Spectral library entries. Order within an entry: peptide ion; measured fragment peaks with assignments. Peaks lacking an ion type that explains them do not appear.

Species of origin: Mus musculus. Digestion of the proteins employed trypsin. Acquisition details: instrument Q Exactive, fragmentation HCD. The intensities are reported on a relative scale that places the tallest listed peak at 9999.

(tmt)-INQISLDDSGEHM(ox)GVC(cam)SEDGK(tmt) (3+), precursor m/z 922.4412
110.072, 8036 = imm. H
230.170, 9477 = tag ion
243.109, 370 = NQ internal
267.109, 341 = EH internal
315.260, 1266 = a1
343.254, 2109 = b1
356.192, 325 = NQI internal
376.275, 2929 = y1
433.298, 9999 = y2
457.297, 1456 = b2
548.323, 1731 = y3
557.362, 1045 = a3
585.355, 3000 = b3
660.341, 1442 = y4-17
670.441, 851 = a4
677.367, 655 = y4
698.439, 2593 = b4
764.399, 2357 = y5
767.460, 341 = b5-18
769.881, 1279 = b12^2
785.473, 1196 = b5
907.408, 679 = y6-17
924.428, 2785 = y6
1013.581, 1559 = b7
1023.496, 691 = y7
1080.519, 2673 = y8
1128.610, 1910 = b8
1163.561, 1283 = y9-64
1373.711, 303 = a11
1401.713, 1964 = b11
Confidence: firm, 99%

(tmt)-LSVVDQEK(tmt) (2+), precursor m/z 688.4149
102.056, 213 = imm. E
187.108, 228 = SV internal
230.170, 9999 = tag ion
315.260, 1749 = a1
343.255, 2279 = b1
376.276, 3169 = y1
402.291, 363 = a2
412.275, 268 = b2-18
430.287, 2265 = b2
501.359, 1010 = a3
505.318, 757 = y2
511.344, 572 = b3-18
529.355, 1540 = b3
615.367, 483 = y3-18
616.351, 1078 = y3-17
628.423, 1098 = b4
633.377, 3369 = y3
743.451, 2507 = b5
748.405, 943 = y4
847.472, 913 = y5
871.507, 417 = b6
946.539, 328 = y6
1000.551, 139 = b7
1033.575, 912 = y7
Confidence: firm, 99%

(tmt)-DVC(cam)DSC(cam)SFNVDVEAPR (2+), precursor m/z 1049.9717
112.087, 540 = imm. R-17
120.081, 1198 = imm. F
157.109, 291 = y1-18
158.093, 956 = y1-17
169.097, 424 = AP internal
175.119, 3259 = y1
214.119, 362 = NV internal
229.118, 420 = VE internal
230.170, 3083 = tag ion
254.161, 330 = y2-18
255.145, 3701 = y2-17
262.119, 373 = FN internal
272.172, 2510 = y2
326.182, 1046 = y3-17
329.146, 298 = NVD internal
343.209, 5512 = y3
345.197, 9999 = b1
416.271, 2024 = a2
444.266, 2676 = b2
472.252, 823 = y4
571.320, 8842 = y5
576.302, 657 = a3
604.298, 1423 = b3
669.320, 306 = y6-17
686.346, 630 = y6
719.323, 5366 = b4
785.415, 376 = y7
806.357, 792 = b5
899.458, 487 = y8
938.393, 501 = a6
966.386, 1036 = b6
1035.410, 711 = b7-18
1040.968, 337 = p-18^2
1041.466, 486 = p-17^2
1046.526, 370 = y9
1053.420, 951 = b7
1133.555, 394 = y10
1314.532, 530 = b9
1315.536, 630 = b9+i
1380.622, 1351 = y12
1495.641, 328 = y13
1528.622, 855 = b11
Confidence: firm, 99%

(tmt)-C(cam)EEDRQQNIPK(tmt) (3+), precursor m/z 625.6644
101.071, 577 = imm. Q
230.170, 6386 = tag ion
237.168, 877 = y2^2
362.207, 655 = a1
376.276, 4318 = y1
390.200, 897 = b1
460.211, 1057 = b5^2
473.328, 9999 = y2
515.727, 549 = b6-17^2
519.244, 1355 = b2
556.841, 1905 = y7^2
586.413, 512 = y3
588.271, 432 = b7^2
614.348, 768 = y8^2
620.291, 417 = a3
645.290, 2059 = b8^2
648.286, 1615 = b3
701.834, 414 = b9^2
763.313, 2192 = b4
902.385, 773 = b5-17
1030.446, 424 = b6-17
Confidence: firm, 99%

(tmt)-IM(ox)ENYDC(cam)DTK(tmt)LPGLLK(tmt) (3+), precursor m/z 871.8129
136.076, 566 = imm. Y
230.170, 9999 = tag ion
268.165, 485 = LPG internal
315.259, 2357 = a1
343.254, 1671 = b1
376.276, 4221 = y1
426.293, 546 = b2-64
489.360, 1202 = y2
555.333, 542 = b3-64
572.399, 286 = TK(tmt)L internal
659.465, 615 = y4
664.457, 2683 = y8^2
669.377, 403 = b4-64
733.372, 268 = b4
756.518, 5004 = y5
801.984, 674 = y10^2
850.480, 1389 = p-64^3
850.814, 2489 = p-64^3+i
869.603, 652 = y6
947.466, 1206 = b6-64
1222.526, 653 = b8-64
Confidence: firm, 99%

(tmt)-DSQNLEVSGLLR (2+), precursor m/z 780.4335
112.087, 951 = imm. R-17
157.109, 567 = y1-18
158.093, 2229 = y1-17
175.119, 9999 = y1
230.170, 6712 = tag ion
258.145, 1249 = SGL internal
271.177, 2180 = y2-17
288.203, 1351 = y2
345.197, 7289 = b1
401.288, 557 = y3
404.235, 1552 = a2
432.230, 2066 = b2
458.310, 849 = y4
532.293, 1246 = a3
545.341, 1646 = y5
560.288, 2517 = b3
644.409, 3751 = y6
646.338, 933 = a4
674.331, 5537 = b4
759.422, 1411 = a5
771.428, 1473 = p-18^2
771.926, 2086 = p-17^2
773.453, 1162 = y7
787.415, 2820 = b5
886.538, 1128 = y8
888.462, 723 = a6
899.434, 686 = b6-17
916.458, 6546 = b6
983.549, 794 = y9-17
1000.578, 1327 = y9
1015.526, 1644 = b7
1102.559, 623 = b8
1141.571, 895 = b9-18
1159.578, 1683 = b9
1215.671, 3977 = y11
1272.664, 919 = b10
Confidence: firm, 99%